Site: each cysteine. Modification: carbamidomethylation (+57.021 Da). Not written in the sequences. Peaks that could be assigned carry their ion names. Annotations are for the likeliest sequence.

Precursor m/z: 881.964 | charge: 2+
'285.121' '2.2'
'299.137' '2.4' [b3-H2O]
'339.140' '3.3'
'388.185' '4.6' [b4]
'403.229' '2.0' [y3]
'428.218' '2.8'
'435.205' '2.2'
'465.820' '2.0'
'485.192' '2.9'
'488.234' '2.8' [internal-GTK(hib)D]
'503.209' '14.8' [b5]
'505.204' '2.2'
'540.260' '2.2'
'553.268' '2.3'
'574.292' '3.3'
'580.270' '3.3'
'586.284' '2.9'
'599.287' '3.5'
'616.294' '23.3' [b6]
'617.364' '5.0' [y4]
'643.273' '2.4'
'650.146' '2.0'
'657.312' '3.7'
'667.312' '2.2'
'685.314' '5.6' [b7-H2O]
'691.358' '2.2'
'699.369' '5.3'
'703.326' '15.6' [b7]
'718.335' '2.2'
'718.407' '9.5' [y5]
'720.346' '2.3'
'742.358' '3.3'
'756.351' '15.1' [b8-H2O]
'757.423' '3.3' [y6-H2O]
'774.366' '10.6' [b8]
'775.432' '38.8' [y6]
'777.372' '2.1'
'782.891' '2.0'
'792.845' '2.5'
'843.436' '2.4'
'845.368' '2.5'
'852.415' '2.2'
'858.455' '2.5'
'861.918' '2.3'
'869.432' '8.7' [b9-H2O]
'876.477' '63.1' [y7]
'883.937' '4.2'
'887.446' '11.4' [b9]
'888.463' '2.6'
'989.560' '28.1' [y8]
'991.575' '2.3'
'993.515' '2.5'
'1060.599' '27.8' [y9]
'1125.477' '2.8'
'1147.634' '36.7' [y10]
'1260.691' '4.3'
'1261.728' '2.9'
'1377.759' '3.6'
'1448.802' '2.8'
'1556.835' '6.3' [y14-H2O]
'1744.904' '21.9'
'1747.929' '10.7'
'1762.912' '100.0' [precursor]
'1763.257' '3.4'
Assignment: STQADLSAITGTK(hib)DLR
Probability correct: 0.90
Other contenders: none found
Modifications: hydroxyisobutyrylation on K13; Calculated monoisotopic mass: 1761.9109 Da; Observed mass: 1761.913 Da; Specificity: one end was not made by the enzyme

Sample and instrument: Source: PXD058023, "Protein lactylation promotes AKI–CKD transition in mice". Sampled organism(s): Mus musculus. Sample details: material: kidney. Digestion enzyme: trypsin. Measurements were performed with timsTOF Pro as the instrument. Multiply charged fragments may be listed at their singly charged m/z, since the data were charge-deconvoluted.